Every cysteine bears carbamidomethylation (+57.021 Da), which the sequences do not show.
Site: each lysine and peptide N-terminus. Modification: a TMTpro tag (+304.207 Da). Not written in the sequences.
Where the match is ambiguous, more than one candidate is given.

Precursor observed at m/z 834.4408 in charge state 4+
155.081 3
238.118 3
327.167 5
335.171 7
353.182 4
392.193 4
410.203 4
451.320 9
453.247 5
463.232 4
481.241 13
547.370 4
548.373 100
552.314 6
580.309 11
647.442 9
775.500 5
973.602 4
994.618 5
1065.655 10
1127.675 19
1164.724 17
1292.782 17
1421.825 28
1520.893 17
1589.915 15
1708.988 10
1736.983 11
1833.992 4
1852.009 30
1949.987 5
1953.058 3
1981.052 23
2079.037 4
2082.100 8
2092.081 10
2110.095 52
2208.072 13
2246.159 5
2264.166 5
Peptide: KQEAVQEVS(ph)FDEEPGPTGAVPK - secure
Modifications: phosphorylation on S9
Molecular formula: C126[13C]21H236N29[15N]6O49P
Monoisotopic mass: 3333.7315 Da
Intensity explained: 83%
Backbone bonds with an ion: 14 of 21
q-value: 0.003
Protein match: non-specific serine/threonine protein kinase (Mast3, A0A8I6A5R8)
Taxon: Rattus norvegicus
Observed mass: 3333.734 Da
Residues the ladder does not order: K1-E3, S9-D11, P14-G15, P16-T17, G18-A19
Matched peaks:
m/z 548.373: y2
m/z 2110.095: b13-H3PO4
m/z 1852.009: b11-H3PO4
m/z 1421.825: b7
m/z 1981.052: b12-H3PO4
m/z 1127.675: y9
m/z 1520.893: b8
m/z 1292.782: b6
m/z 1164.724: b5
m/z 1589.915: b9-H3PO4
m/z 2208.072: b13
m/z 481.241: PGPTGA internal
m/z 1736.983: b10-H3PO4
m/z 1065.655: b4
m/z 451.320: y1
m/z 647.442: y3
m/z 775.500: y5
m/z 1949.987: b11
m/z 2264.166: b15-H3PO4
m/z 994.618: b3
m/z 327.167: PTGA internal
m/z 2079.037: b12
m/z 353.182: PGPT internal
m/z 973.602: y7
m/z 410.203: PGPTG internal
m/z 155.081: PG internal

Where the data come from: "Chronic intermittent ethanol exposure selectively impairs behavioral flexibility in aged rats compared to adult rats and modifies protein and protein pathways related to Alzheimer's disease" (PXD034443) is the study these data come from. The sample is from Rattus norvegicus. Sample details: material: hippocampus; time: young adult (8 weeks old at start); tmt mix: ethanol gavage and water gavage rats; fraction: 18. Proteins were digested with trypsin. These spectra were measured on Q Exactive HF.